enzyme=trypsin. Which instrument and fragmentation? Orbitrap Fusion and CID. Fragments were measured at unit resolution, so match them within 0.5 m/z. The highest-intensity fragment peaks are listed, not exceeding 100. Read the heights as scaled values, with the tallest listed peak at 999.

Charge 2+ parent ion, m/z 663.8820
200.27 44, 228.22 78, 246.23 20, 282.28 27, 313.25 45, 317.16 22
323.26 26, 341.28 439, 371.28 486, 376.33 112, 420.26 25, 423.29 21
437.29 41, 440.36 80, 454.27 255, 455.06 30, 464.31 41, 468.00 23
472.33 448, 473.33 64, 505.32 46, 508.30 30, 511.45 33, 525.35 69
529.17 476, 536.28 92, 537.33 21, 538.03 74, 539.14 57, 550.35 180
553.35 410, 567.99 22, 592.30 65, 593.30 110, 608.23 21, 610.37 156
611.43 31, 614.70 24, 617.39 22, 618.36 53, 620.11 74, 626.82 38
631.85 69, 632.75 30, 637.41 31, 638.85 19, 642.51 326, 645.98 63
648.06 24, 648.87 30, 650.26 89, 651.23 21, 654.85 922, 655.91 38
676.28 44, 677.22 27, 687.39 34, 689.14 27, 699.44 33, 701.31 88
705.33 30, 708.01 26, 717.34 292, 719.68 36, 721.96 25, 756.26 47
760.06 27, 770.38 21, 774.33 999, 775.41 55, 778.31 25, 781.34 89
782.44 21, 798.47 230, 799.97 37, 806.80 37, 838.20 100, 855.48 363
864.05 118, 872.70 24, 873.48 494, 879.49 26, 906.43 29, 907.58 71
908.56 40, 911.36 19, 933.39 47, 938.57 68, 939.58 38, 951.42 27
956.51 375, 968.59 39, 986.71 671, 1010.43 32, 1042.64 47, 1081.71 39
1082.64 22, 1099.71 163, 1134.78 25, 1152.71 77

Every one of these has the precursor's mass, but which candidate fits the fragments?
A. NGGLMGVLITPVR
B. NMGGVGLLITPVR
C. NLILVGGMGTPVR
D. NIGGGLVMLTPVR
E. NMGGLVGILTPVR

Answer: C
Ion types: b and y; matched: 6 for A, 7 for B, 19 for C, 11 for D and 8 for E.

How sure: 99%
Fragment ions: 371.28 -> y3 | 472.33 -> y4 | 529.17 -> y5 | 717.34 -> y7 | 774.33 -> y8 | 873.48 -> y9 | 986.71 -> y10 | 1099.71 -> y11 | 550.35 -> y11++ | 228.22 -> b2 | 341.28 -> b3 | 454.27 -> b4 | 553.35 -> b5 | 610.37 -> b6 | 798.47 -> b8 | 855.48 -> b9 | 956.51 -> b10 | 1152.71 -> b12 | 699.44 -> y7-H2O | 968.59 -> y10-H2O | 1081.71 -> y11-H2O | 323.26 -> b3-H2O | 437.29 -> b4-NH3 | 536.28 -> b5-NH3 | 592.30 -> b6-H2O | 593.30 -> b6-NH3 | 781.34 -> b8-NH3 | 938.57 -> b10-H2O | 313.25 -> a3 | 525.35 -> a5 | 654.85 -> parent-H2O++ | 473.33 -> y4 13C | 537.33 -> b5-NH3 13C | 611.43 -> b6 13C | 775.41 -> y8 13C | 782.44 -> b8-NH3 13C